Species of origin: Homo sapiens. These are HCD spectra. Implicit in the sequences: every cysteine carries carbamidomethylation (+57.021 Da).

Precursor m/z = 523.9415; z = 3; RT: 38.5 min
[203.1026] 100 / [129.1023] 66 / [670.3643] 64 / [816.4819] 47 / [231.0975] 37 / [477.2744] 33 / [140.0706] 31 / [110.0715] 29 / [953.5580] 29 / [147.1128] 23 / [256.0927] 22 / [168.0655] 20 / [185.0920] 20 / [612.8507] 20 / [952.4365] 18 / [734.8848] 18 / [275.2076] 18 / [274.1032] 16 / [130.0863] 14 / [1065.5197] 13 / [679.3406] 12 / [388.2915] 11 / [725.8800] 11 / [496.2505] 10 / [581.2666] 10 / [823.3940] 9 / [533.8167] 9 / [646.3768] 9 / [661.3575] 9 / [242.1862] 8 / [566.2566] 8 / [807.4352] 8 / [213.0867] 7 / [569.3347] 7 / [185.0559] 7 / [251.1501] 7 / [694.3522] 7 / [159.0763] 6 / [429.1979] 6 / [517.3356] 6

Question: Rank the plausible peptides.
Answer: TEDSALHGIEELKK (very high, 99%)

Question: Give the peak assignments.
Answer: 203.1026 a2+ | 129.1023 y1-H2O+ | 670.3643 y12++ | 816.4819 y7+ | 231.0975 b2+ | 477.2744 y8++ | 110.0715 immonium H | 147.1128 y1+ | 256.0927 int(DSA-H2O) | 612.8507 y11++ | 734.8848 y13++ | 275.2076 y2+ | 274.1032 int(DSA) | 130.0863 y1-NH3+ | 388.2915 y3+ | 725.8800 y13-H2O++ | 533.8167 y9++ | 646.3768 y5+ | 661.3575 y12-H2O++ | 242.1862 int(LK) | 213.0867 b2-H2O+ | 569.3347 y10++ | 251.1501 int(LH) | 159.0763 int(SA) | 429.1979 int(GIEE) | 517.3356 y4+

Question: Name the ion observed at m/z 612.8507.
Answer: m/z 612.8507 represents y11++, namely the last 11 residues (SALHGIEELKK), charge 2+.

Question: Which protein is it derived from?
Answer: Glucokinase regulatory protein (GCKR, Q14397), residues 152 to 165.